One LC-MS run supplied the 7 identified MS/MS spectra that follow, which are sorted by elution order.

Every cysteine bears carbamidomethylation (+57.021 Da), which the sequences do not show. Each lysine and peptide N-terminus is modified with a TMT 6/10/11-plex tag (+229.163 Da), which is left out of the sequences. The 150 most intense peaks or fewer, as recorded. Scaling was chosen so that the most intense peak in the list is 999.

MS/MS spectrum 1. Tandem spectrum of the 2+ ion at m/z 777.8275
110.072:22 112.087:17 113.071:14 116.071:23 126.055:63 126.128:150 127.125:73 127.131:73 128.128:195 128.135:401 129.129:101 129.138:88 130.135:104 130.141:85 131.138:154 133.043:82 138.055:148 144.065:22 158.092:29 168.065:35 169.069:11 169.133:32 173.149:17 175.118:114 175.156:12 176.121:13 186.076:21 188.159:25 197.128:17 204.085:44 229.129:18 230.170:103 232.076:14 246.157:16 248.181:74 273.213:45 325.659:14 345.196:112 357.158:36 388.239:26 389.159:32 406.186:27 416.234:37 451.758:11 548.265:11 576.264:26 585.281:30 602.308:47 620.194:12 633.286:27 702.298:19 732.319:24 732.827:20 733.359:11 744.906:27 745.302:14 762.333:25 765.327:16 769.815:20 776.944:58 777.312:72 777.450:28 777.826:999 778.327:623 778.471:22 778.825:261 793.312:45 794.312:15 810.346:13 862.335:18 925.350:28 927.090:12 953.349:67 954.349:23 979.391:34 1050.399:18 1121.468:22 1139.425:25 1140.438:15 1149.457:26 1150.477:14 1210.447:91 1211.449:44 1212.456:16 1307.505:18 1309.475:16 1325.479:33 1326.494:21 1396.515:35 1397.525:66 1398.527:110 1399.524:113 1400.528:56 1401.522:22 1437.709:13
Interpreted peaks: immonium R-17 (112.087), reporter (126.128), reporter (127.125), reporter (127.131), reporter (128.128), reporter (128.135), reporter (129.129), reporter (129.138), reporter (130.135), reporter (130.141), reporter (131.138), immonium C(cam) (133.043), y1-17 (158.092), y1 (175.118), y1 iso1 (176.121), y2-17 (229.129), whole tag (230.170), y2 (246.157), b1 (345.196), internal-CPV (357.158), a2 (388.239), y3-17 (389.159), y3 (406.186), b2 (416.234), a3 (548.265), b3 (576.264), y5-17 (585.281), y5 (602.308), b4 (633.286), y6-17 (745.302), y6 (762.333), parent(2+) (777.826), parent(2+) iso1 (778.327), parent(2+) iso2 (778.825), b5 (793.312), b5 iso1 (794.312), a6 (925.350), b6 (953.349), b6 iso1 (954.349), y8 (979.391), b7 (1050.399), a8 (1121.468), y9 (1139.425), y9 iso1 (1140.438), b8 (1149.457), y10 (1210.447), y10 iso1 (1211.449), y10 iso2 (1212.456)
Top hit: DACGCCPVCAR (confidence 99%)
Theoretical neutral mass: 1553.6410 Da
From protein: Insulin-like growth factor-binding protein 7 (IGFBP7, A0A8I3P1V2)

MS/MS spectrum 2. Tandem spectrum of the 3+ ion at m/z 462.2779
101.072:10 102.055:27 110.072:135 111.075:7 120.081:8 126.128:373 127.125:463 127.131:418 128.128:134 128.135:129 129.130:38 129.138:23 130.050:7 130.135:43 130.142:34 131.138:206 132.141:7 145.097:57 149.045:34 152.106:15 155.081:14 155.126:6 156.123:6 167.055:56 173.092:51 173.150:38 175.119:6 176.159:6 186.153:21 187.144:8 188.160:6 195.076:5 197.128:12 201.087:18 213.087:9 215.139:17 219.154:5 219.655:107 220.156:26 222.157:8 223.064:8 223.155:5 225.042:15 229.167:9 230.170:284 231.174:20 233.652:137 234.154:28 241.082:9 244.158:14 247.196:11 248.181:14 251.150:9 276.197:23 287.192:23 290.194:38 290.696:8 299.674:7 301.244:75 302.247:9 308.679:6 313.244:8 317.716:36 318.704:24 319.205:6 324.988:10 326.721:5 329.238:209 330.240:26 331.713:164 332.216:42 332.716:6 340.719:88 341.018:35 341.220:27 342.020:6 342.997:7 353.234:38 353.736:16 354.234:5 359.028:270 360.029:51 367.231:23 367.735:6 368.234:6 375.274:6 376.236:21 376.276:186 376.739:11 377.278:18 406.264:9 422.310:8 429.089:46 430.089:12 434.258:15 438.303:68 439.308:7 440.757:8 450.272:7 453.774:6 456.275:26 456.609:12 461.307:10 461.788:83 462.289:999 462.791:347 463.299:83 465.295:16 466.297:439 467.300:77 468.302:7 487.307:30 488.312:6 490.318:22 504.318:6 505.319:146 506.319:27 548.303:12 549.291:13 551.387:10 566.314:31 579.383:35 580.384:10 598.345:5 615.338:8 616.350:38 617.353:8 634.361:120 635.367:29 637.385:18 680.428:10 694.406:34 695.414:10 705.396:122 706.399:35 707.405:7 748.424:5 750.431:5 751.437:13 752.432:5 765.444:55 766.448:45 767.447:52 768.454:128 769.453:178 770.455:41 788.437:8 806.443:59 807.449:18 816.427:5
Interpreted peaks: immonium E (102.055), immonium H (110.072), immonium H iso1 (111.075), reporter (126.128), reporter (127.125), reporter (127.131), reporter (128.128), reporter (128.135), reporter (129.130), reporter (129.138), reporter (130.135), reporter (130.142), reporter (131.138), reporter iso1 (132.141), internal-TA-28 (145.097), internal-TA-18 (155.081), internal-TA (173.092), internal-LT-28 (187.144), internal-LT-18 (197.128), internal-AE (201.087), internal-LT (215.139), internal-HL-28 (223.155), whole tag (230.170), whole tag iso1 (231.174), b2(2+) (233.652), b2(2+) iso1 (234.154), y2-18(2+) (244.158), internal-HL (251.150), b3(2+) (290.194), b3(2+) iso1 (290.696), a1 (301.244), a1 iso1 (302.247), y3-18(2+) (308.679), b1 (329.238), b1 iso1 (330.240), b4-18(2+) (331.713), b4-18(2+) iso1 (332.216), b4-18(2+) iso2 (332.716), b4(2+) (340.719), b4(2+) iso1 (341.220), b5-18(2+) (367.231), b5-18(2+) iso1 (367.735), b5(2+) (376.236), y1 (376.276), b5(2+) iso1 (376.739), y1 iso1 (377.278), a2 (438.303), a2 iso1 (439.308), b6(2+) (440.757), parent-18(3+) (456.275), parent-18(3+) iso1 (456.609), b2 (466.297), b2 iso1 (467.300), b2 iso2 (468.302), y2-18 (487.307), y2-18 iso1 (488.312), y2 (505.319), y2 iso1 (506.319), a3 (551.387), b3 (579.383), b3 iso1 (580.384), y3-18 (616.350), y3-18 iso1 (617.353), y3 (634.361), y3 iso1 (635.367), b4 (680.428), y4 (705.396), y4 iso1 (706.399), y4 iso2 (707.405), y5-18 (788.437), y5 (806.443), y5 iso1 (807.449)
Top hit: VHLTAEEK (confidence 99%)
Theoretical neutral mass: 1383.8128 Da

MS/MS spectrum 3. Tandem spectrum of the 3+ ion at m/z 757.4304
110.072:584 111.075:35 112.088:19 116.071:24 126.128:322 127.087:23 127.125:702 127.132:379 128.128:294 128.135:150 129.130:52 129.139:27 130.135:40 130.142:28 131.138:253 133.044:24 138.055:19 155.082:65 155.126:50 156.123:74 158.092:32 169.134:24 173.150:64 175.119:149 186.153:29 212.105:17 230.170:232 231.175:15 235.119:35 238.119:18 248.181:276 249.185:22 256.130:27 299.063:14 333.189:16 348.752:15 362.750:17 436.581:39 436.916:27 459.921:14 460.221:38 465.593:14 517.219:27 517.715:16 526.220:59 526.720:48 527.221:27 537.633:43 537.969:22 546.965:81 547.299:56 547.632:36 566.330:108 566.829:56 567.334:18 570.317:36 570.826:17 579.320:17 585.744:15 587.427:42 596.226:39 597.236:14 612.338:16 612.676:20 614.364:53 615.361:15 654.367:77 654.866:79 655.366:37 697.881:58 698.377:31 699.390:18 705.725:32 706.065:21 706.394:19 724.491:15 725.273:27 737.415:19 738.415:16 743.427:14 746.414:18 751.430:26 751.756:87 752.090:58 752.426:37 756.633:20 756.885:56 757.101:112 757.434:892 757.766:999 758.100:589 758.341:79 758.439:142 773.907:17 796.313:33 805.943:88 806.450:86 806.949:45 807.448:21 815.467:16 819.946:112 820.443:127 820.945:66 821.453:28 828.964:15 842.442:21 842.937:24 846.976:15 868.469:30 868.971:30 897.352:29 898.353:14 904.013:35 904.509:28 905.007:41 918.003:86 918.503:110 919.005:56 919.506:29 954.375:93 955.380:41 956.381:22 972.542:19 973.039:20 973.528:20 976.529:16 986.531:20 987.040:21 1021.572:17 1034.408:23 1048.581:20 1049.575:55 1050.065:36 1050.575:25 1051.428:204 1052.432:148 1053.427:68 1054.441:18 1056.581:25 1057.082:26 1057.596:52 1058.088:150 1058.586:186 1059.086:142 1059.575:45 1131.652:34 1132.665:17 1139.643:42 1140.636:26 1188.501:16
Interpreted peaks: immonium H (110.072), immonium H iso1 (111.075), immonium R-17 (112.088), reporter (126.128), reporter (127.125), reporter (127.132), reporter (128.128), reporter (128.135), reporter (129.130), reporter (129.139), reporter (130.135), reporter (130.142), reporter (131.138), immonium C(cam) (133.044), y1-17 (158.092), y1 (175.119), whole tag (230.170), whole tag iso1 (231.175), y3 (333.189), b2(2+) (362.750), y8(2+) (566.330), y8(2+) iso1 (566.829), y8(2+) iso2 (567.334), b5(2+) (570.317), b1 (587.427), y6 (614.364), b2 (724.491), parent-18(3+) (751.430), parent-17(3+) (751.756), parent-17(3+) iso1 (752.090), parent-17(3+) iso2 (752.426), parent(3+) (757.434), parent(3+) iso1 (757.766), parent(3+) iso2 (758.100), parent(3+) iso3 (758.439), y11(2+) (773.907), b7-18(2+) (819.946), b7-17(2+) (820.443), b7-17(2+) iso1 (820.945), b7-17(2+) iso2 (821.453), b7(2+) (828.964), y12(2+) (842.442), y12(2+) iso1 (842.937), b9-18(2+) (904.013), b9-18(2+) iso1 (904.509), b9-18(2+) iso2 (905.007), b12(2+) (1048.581), y8 (1131.652), y8 iso1 (1132.665), b5 (1139.643)
Top hit: KHWNDCKPALSAR (confidence 99%)
Theoretical neutral mass: 2269.2722 Da

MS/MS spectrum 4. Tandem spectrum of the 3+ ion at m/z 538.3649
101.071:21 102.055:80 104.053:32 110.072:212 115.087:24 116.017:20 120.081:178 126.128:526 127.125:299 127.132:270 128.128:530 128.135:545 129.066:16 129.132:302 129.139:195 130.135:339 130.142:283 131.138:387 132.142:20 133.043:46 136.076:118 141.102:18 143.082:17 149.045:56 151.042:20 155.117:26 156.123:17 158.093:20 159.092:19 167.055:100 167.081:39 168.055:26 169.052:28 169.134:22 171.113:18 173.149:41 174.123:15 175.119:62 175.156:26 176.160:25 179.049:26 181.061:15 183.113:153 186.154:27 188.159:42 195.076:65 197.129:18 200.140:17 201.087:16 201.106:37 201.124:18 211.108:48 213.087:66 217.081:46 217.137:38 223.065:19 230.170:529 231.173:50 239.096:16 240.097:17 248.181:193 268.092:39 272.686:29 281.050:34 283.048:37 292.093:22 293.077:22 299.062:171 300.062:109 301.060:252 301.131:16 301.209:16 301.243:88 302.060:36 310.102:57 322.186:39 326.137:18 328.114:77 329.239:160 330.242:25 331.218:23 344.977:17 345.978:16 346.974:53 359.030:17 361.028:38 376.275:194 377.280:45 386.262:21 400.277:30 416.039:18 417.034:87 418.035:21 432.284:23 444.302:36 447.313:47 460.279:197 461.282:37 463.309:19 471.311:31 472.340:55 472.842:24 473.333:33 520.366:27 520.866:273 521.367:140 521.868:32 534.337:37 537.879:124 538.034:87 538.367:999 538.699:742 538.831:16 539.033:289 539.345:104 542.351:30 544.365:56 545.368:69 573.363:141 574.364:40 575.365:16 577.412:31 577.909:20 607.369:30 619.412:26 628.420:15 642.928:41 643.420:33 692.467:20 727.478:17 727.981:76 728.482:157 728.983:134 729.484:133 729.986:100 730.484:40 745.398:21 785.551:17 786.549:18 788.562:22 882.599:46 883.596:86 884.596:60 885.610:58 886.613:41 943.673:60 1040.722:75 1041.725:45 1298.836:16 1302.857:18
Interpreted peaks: immonium M (104.053), reporter (126.128), reporter (127.125), reporter (127.132), reporter (128.128), reporter (128.135), reporter (129.132), reporter (129.139), reporter (130.135), reporter (130.142), reporter (131.138), reporter iso1 (132.142), whole tag (230.170), whole tag iso1 (231.173), a1 (301.243), b1 (329.239), b1 iso1 (330.242), y1 (376.275), y1 iso1 (377.280), a2 (432.284), b2 (460.279), b2 iso1 (461.282), y4(2+) (472.340), y4(2+) iso1 (472.842), y5(2+) (520.866), y5(2+) iso1 (521.367), y5(2+) iso2 (521.868), parent(3+) (538.367), parent(3+) iso1 (538.699), parent(3+) iso2 (539.033), a3 (545.368), b3 (573.363), b3 iso1 (574.364), b3 iso2 (575.365), y6(2+) (577.412), y6(2+) iso1 (577.909), b7(2+) (619.412), y7(2+) (642.928), y4 (943.673), y5 (1040.722), y5 iso1 (1041.725)
Top hit: VMLPPLKK (confidence 99%)
Theoretical neutral mass: 1612.0718 Da

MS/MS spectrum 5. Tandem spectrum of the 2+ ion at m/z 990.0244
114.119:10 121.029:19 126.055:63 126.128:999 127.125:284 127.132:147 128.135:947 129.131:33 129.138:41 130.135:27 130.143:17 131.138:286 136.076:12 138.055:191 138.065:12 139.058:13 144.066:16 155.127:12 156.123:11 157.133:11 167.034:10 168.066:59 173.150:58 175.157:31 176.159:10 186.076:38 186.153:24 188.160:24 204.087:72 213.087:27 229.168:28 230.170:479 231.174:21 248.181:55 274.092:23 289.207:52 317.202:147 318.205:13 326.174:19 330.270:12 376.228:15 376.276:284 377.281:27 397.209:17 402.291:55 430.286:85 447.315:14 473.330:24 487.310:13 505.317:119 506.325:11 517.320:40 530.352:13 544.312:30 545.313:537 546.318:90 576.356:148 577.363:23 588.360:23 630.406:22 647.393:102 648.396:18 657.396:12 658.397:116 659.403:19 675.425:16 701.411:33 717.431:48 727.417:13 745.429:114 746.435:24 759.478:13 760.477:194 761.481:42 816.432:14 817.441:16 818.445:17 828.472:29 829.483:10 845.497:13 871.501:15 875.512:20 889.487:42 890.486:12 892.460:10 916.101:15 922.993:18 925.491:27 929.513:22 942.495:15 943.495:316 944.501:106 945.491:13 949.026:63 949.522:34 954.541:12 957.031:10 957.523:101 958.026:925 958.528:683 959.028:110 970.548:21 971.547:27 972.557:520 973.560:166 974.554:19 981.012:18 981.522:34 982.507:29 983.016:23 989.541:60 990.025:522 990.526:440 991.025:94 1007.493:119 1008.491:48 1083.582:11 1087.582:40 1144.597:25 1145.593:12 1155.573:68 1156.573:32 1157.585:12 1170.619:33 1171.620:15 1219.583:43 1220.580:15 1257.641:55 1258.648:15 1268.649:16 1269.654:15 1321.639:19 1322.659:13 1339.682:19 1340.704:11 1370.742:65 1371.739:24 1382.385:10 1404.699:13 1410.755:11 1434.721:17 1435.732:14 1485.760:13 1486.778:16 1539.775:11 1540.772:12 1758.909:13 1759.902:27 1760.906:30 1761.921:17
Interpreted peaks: reporter (126.128), reporter (127.125), reporter (127.132), reporter (128.135), reporter (129.131), reporter (129.138), reporter (130.135), reporter (130.143), reporter (131.138), internal-DP (213.087), whole tag (230.170), whole tag iso1 (231.174), a1 (289.207), b1 (317.202), b1 iso1 (318.205), y1 (376.276), y1 iso1 (377.281), internal-PDLA (397.209), a2 (402.291), b2 (430.286), y2-18 (487.310), y2 (505.317), y2 iso1 (506.325), a3 (517.320), b3 (545.313), b3 iso1 (546.318), y3 (576.356), y3 iso1 (577.363), a4 (630.406), y4 (647.393), y4 iso1 (648.396), b4 (658.397), b4 iso1 (659.403), a5 (717.431), b5-18 (727.417), b5 (745.429), b5 iso1 (746.435), y5 (760.477), y5 iso1 (761.481), b6-64 (828.472), b6-64 iso1 (829.483), y6 (875.512), b6 (892.460), b7-64 (943.495), b7-64 iso1 (944.501), y7-18 (954.541), parent-64(2+) (958.026), parent-64(2+) iso1 (958.528), parent-64(2+) iso2 (959.028), y7 (972.557), y7 iso1 (973.560), parent-18(2+) (981.012), parent-18(2+) iso1 (981.522), parent(2+) (990.025), parent(2+) iso1 (990.526), parent(2+) iso2 (991.025), b7 (1007.493), b7 iso1 (1008.491), y8 (1087.582), b9-64 (1155.573), b9-64 iso1 (1156.573), b9-64 iso2 (1157.585), y9-64 (1170.619), y9-64 iso1 (1171.620), b10-64 (1268.649), b10-64 iso1 (1269.654), y10 (1321.639), y11-64 (1370.742), y11-64 iso1 (1371.739), y12-64 (1485.760), b13-64 (1539.775), b13-64 iso1 (1540.772)
Top hit: SLDLSM[+15.9949]DPDLAAEK (confidence 99%)
Theoretical neutral mass: 1978.0335 Da
From protein: Angiotensinogen (AGT, A0A8C0NFU3)

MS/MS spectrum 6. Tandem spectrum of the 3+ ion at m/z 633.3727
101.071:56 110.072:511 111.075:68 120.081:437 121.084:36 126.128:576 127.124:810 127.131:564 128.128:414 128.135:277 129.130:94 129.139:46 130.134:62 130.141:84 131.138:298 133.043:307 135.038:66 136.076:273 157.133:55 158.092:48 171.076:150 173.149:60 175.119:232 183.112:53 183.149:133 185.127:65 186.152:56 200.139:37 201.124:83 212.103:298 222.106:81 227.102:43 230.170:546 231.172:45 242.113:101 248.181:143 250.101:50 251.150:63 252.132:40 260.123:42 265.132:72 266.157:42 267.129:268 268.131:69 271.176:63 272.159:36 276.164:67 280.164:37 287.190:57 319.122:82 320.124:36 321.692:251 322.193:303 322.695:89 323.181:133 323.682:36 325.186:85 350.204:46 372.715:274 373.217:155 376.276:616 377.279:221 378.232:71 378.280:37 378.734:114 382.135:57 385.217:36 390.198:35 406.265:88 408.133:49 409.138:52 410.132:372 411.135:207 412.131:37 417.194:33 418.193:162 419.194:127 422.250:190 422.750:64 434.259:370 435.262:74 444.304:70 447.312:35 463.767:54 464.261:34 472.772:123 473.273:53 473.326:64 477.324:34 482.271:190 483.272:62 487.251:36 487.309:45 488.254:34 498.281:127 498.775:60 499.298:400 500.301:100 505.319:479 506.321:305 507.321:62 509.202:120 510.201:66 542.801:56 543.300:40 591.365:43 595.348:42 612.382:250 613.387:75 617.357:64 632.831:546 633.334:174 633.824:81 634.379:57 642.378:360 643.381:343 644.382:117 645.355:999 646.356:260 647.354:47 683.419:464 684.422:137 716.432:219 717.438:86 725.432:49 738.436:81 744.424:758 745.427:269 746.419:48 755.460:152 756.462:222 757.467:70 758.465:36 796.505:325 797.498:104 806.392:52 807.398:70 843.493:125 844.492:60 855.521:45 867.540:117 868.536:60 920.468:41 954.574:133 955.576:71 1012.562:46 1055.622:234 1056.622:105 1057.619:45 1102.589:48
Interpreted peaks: immonium F (120.081), immonium F iso1 (121.084), reporter (126.128), reporter (127.124), reporter (127.131), reporter (128.128), reporter (128.135), reporter (129.130), reporter (129.139), reporter (130.134), reporter (130.141), reporter (131.138), y1-17 (158.092), y1 (175.119), whole tag (230.170), whole tag iso1 (231.172), internal-TSA-18 (242.113), internal-TSA (260.123), y2-17 (271.176), internal-SAI (272.159), b1 (287.190), internal-LPN (325.186), y3-17 (385.217), a2 (406.265), b2 (434.259), b2 iso1 (435.262), y4-17 (482.271), y4-17 iso1 (483.272), y4 (499.298), y4 iso1 (500.301), y5 (612.382), y5 iso1 (613.387), a4 (617.357), b4 (645.355), b4 iso1 (646.356), b4 iso2 (647.354), y6 (683.419), y6 iso1 (684.422), a5 (716.432), a5 iso1 (717.438), b5 (744.424), b5 iso1 (745.427), y7 (796.505), b6 (843.493), b6 iso1 (844.492), y8 (867.540), y8 iso1 (868.536), y9 (954.574), y9 iso1 (955.576), y10 (1055.622), y10 iso1 (1056.622), y10 iso2 (1057.619)
Top hit: GFPNVVTSAIALPNIR (confidence 99%)
Theoretical neutral mass: 1897.0988 Da

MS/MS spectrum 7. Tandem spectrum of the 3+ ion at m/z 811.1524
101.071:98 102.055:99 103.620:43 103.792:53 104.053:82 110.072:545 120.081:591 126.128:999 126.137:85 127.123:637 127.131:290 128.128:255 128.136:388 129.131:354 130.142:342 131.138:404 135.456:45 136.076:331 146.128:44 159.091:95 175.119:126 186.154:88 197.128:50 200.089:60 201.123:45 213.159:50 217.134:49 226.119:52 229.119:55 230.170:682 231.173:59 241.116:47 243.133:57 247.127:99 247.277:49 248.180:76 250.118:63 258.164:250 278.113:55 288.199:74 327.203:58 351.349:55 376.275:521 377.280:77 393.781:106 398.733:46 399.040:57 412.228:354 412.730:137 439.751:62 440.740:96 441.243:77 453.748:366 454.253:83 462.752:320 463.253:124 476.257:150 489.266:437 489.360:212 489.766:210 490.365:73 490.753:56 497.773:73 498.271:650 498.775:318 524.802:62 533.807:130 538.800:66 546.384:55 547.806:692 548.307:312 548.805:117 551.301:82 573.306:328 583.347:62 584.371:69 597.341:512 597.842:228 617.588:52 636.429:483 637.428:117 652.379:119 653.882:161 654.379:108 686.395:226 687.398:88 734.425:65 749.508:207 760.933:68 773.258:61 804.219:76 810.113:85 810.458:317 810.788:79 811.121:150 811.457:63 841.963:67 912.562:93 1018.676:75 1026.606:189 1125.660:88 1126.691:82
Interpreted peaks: immonium H (110.072), immonium F (120.081), reporter (126.128), reporter (126.137), reporter (127.123), reporter (127.131), reporter (128.128), reporter (128.136), reporter (129.131), reporter (130.142), reporter (131.138), immonium Y (136.076), internal-LD-28 (201.123), internal-VL (213.159), internal-LD (229.119), whole tag (230.170), whole tag iso1 (231.173), internal-NY-28 (250.118), internal-NY (278.113), internal-LVN (327.203), y1 (376.275), y1 iso1 (377.280), b5(2+) (412.228), b5(2+) iso1 (412.730), b6-18(2+) (453.748), b6-18(2+) iso1 (454.253), b6(2+) (462.752), b6(2+) iso1 (463.253), b7-18(2+) (489.266), y2 (489.360), b7-18(2+) iso1 (489.766), y2 iso1 (490.365), b7(2+) (498.271), b7(2+) iso1 (498.775), b8-18(2+) (538.800), b8(2+) (547.806), b8(2+) iso1 (548.307), b8(2+) iso2 (548.805), b3 (573.306), b9(2+) (597.341), b9(2+) iso1 (597.842), y3 (636.429), y3 iso1 (637.428), b10(2+) (653.882), b10(2+) iso1 (654.379), b4 (686.395), b4 iso1 (687.398), y4 (749.508), b13(2+) (841.963), y5 (912.562), y6 (1026.606)
Top hit: DLDLHTAVVLVNYIFLK (confidence 99%)
Theoretical neutral mass: 2430.4292 Da
From protein: Serpin family A member 3 (SERPINA3, A0A8P0NIS8)

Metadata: Source organism: Canis lupus familiaris. CSF proteins (35 µg) reduced, alkylated, acetone-precipitated, trypsin-digested, TMT 10-plex labelled with pooled internal standard (131); nano-LC on 50 cm PepMap C18, 120 min gradient, Q Exactive Plus positive DDA Top8. Experimental condition: material: cerebrospinal fluid; multiplexed groups: intervertebral disc herniation and healthy control, with pooled internal standard. The digestion used trypsin. The mass spectrometer was Q Exactive Plus.